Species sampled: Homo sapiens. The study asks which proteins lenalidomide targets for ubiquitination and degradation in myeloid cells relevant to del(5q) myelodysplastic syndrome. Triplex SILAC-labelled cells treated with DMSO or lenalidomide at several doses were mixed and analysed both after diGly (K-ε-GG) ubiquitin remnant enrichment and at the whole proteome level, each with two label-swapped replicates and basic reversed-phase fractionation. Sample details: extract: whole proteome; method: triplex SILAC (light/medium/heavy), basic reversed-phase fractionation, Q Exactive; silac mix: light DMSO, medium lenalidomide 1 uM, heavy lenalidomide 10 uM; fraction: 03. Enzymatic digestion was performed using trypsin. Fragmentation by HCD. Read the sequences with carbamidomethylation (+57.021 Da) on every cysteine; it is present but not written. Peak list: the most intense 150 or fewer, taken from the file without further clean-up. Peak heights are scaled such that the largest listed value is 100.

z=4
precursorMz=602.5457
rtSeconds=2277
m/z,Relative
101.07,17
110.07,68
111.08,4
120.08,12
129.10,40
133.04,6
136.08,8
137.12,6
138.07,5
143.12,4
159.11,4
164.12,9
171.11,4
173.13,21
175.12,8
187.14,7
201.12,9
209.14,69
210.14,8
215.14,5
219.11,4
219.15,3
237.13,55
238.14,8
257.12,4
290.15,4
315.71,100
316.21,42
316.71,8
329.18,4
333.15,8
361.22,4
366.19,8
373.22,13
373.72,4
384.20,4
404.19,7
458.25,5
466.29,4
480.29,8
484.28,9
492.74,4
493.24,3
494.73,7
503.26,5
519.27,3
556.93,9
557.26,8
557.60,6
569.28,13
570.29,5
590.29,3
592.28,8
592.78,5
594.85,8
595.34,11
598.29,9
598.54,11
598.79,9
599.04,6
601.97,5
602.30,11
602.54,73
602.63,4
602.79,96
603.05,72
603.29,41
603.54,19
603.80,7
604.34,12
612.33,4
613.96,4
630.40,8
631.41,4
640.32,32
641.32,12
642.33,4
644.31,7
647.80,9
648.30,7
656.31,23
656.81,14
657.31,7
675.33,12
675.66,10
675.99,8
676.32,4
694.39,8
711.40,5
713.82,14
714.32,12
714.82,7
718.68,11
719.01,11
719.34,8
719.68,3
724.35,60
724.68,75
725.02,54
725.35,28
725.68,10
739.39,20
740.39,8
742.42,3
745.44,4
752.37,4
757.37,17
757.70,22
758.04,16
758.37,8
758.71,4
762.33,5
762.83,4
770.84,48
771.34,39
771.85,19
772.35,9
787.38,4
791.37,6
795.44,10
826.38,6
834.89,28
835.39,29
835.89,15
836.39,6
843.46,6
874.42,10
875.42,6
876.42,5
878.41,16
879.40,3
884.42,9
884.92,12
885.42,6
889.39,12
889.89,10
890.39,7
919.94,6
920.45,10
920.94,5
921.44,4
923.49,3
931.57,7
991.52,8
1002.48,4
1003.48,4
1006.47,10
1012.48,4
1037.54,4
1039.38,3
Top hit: HVFGQAVKNDQCYDDIRVSR
Estimated probability: 99%
Other contenders: none found
Error: +1.6 ppm
Source protein: Coronin-1C (CORO1C, Q9ULV4)
Organism: Homo sapiens
Observed mass: 2406.154 Da
Peak identities:
* 101.07 = Q immonium
* 110.07 = H immonium
* 111.08 = H immonium isotope
* 120.08 = F immonium
* 133.04 = C(cam) immonium
* 136.08 = Y immonium
* 143.12 = int. AV-CO
* 171.11 = int. AV
* 175.12 = y1
* 209.14 = a2
* 210.14 = a2 isotope
* 237.13 = b2
* 238.14 = b2 isotope
* 257.12 = int. GQA
* 315.71 = y5 2+
* 316.21 = y5 2+ isotope
* 316.71 = y5 2+ 2nd isotope
* 333.15 = int. FGQ
* 361.22 = y3
* 366.19 = b10 3+
* 373.22 = y6 2+
* 373.72 = y6 2+ isotope
* 384.20 = b3
* 404.19 = int. FGQA
* 503.26 = y8-H2O 2+
* 556.93 = y13 3+
* 557.26 = y13 3+ isotope
* 557.60 = y13 3+ 2nd isotope
* 569.28 = b5
* 570.29 = b5 isotope
* 592.28 = y9 2+
* 592.78 = y9 2+ isotope
* 598.29 = parent-NH3 4+
* 598.54 = parent-NH3 4+ isotope
* 598.79 = parent-NH3 4+ 2nd isotope
* 599.04 = parent-NH3 4+ 3rd isotope
* 602.54 = parent 4+
* 602.79 = parent 4+ isotope
* 603.05 = parent 4+ 2nd isotope
* 603.29 = parent 4+ 3rd isotope
* 612.33 = a6
* 630.40 = y5
* 631.41 = y5 isotope
* 640.32 = b6
* 641.32 = b6 isotope
* 642.33 = b6 2nd isotope
* 647.80 = y10-NH3 2+
* 648.30 = y10-NH3 2+ isotope
* 656.31 = y10 2+
* 656.81 = y10 2+ isotope
* 657.31 = y10 2+ 2nd isotope
* 675.33 = y17 3+
* 675.66 = y17 3+ isotope
* 675.99 = y17 3+ 2nd isotope
* 676.32 = y17 3+ 3rd isotope
* 713.82 = y11 2+
* 714.32 = y11 2+ isotope
* 714.82 = y11 2+ 2nd isotope
* 724.35 = y18 3+
* 724.68 = y18 3+ isotope
* 725.02 = y18 3+ 2nd isotope
* 725.35 = y18 3+ 3rd isotope
* 739.39 = b7
* 740.39 = b7 isotope
* 745.44 = y6
* 757.37 = y19 3+
* 757.70 = y19 3+ isotope
* 758.04 = y19 3+ 2nd isotope
* 758.37 = y19 3+ 3rd isotope
* 762.33 = y12-NH3 2+
* 762.83 = y12-NH3 2+ isotope
* 770.84 = y12 2+
* 771.34 = y12 2+ isotope
* 771.85 = y12 2+ 2nd isotope
* 772.35 = y12 2+ 3rd isotope
* 826.38 = y13-NH3 2+
* 834.89 = y13 2+
* 835.39 = y13 2+ isotope
* 835.89 = y13 2+ 2nd isotope
* 836.39 = y13 2+ 3rd isotope
* 884.42 = y14 2+
* 884.92 = y14 2+ isotope
* 885.42 = y14 2+ 2nd isotope
* 889.39 = b15 2+
* 889.89 = b15 2+ isotope
* 890.39 = b15 2+ 2nd isotope
* 919.94 = y15 2+
* 920.45 = y15 2+ isotope
* 1012.48 = y17 2+